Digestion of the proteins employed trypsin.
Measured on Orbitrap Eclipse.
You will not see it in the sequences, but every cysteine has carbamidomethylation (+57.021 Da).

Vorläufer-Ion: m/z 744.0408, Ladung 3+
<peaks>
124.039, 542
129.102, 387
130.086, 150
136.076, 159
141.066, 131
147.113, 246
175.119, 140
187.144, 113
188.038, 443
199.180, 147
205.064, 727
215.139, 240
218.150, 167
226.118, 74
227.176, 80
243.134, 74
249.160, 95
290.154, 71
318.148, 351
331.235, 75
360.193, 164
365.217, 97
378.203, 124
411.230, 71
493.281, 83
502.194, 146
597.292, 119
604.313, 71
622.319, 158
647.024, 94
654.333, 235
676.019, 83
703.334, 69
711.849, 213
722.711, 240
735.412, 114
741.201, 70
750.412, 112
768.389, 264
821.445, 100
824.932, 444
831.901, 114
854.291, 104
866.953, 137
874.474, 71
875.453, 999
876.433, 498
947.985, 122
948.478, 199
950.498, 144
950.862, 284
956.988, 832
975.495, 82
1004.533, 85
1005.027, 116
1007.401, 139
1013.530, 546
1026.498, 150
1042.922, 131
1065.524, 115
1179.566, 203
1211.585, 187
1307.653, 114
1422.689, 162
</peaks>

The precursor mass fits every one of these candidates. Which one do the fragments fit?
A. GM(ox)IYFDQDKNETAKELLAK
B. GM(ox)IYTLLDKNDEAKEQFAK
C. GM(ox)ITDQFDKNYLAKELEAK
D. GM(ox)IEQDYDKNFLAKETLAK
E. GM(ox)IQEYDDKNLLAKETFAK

B; GM(ox)IYTLLDKNDEAKEQFAK. Ion types: b and y; matched: 8 for A, 22 for B, 6 for C, 7 for D and 7 for E.

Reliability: 0.99
Peak labels: [(129.102, "y1-H2O+"), (130.086, "y1-NH3+"), (136.076, "imm Y"), (141.066, "b2-CH4SO+"), (147.113, "y1+"), (187.144, "int TL-CO"), (199.180, "int LL-CO"), (205.064, "b2+"), (215.139, "int TL"), (218.150, "y2+"), (227.176, "int LL"), (290.154, "a3+"), (318.148, "b3+"), (360.193, "int IYT-H2O"), (365.217, "y3+"), (378.203, "int IYT"), (411.230, "y7++"), (493.281, "y4+"), (604.313, "y5-H2O+"), (622.319, "y5+"), (654.333, "y11++"), (676.019, "y17+++"), (703.334, "y12-NH3++"), (711.849, "y12++"), (722.711, "p-CH4SO+++"), (750.412, "y6+"), (768.389, "y13++"), (821.445, "y7+"), (824.932, "y14++"), (875.453, "y15++"), (947.985, "y16-H2O++"), (948.478, "y16-NH3++"), (950.498, "y8+"), (956.988, "y16++"), (1004.533, "y17-H2O++"), (1005.027, "y17-H2O++ isotope"), (1013.530, "y17++"), (1065.524, "y9+"), (1179.566, "y10+"), (1307.653, "y11+"), (1422.689, "y12+")]